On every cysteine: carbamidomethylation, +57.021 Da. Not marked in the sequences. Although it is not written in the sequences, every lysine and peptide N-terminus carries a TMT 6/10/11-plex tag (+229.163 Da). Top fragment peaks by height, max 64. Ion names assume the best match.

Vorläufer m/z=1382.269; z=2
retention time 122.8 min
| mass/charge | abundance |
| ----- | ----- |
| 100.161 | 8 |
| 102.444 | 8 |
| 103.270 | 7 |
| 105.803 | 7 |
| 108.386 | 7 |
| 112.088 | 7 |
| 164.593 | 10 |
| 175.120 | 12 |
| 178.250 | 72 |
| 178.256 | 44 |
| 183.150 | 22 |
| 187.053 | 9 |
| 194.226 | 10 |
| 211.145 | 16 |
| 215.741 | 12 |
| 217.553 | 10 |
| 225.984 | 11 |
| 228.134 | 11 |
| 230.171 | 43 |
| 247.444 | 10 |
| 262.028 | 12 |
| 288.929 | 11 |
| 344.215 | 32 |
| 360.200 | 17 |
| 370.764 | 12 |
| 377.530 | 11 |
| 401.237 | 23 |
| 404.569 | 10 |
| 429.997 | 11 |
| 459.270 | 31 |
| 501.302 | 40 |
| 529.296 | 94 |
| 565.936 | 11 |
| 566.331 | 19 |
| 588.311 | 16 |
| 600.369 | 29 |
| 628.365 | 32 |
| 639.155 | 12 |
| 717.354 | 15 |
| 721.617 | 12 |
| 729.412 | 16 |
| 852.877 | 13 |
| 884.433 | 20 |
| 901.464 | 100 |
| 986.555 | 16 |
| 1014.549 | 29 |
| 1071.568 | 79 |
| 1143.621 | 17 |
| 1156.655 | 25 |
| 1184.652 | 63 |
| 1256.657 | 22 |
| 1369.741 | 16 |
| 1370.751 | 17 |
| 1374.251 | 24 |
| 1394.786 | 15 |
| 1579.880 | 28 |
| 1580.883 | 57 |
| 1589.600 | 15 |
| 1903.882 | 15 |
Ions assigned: 901.464 b_7, 529.296 b_3, 1071.568 b_9, 1184.652 b_10, 230.171 tag ion, 501.302 a_3, 344.215 b_1, 628.365 b_4, 459.270 y_5, 600.369 a_4, 1014.549 b_8, 1579.880 y_15, 1156.655 a_10, 401.237 b_2, 1256.657 y_12, 183.150 internal LP-CO, 884.433 b_7-NH3, 566.331 internal PILNQ, 360.200 y_4, 1370.751 y_13 iso1, 588.311 y_6, 729.412 b_5, 1369.741 y_13, 211.145 internal LP, 986.555 a_8, 1394.786 b_12, 717.354 y_7, 175.120 y_1, 228.134 internal QV, 112.088 imm. R-NH3
Sequences that fit: {"NGQVTGDLGLPILNQIALEEVGAGR": "95%"}
Mods: only the fixed ones | Molecular formula: C117[13C]4H204N33[15N]O39 | Calculated mass: 2762.5129 Da | Organism: Desulfitobacterium hafniense

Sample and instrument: Source species: Desulfitobacterium hafniense DCB-2. Proteins were proteolysed with trypsin. Precursors were fragmented using HCD; instrument: Orbitrap Fusion Lumos.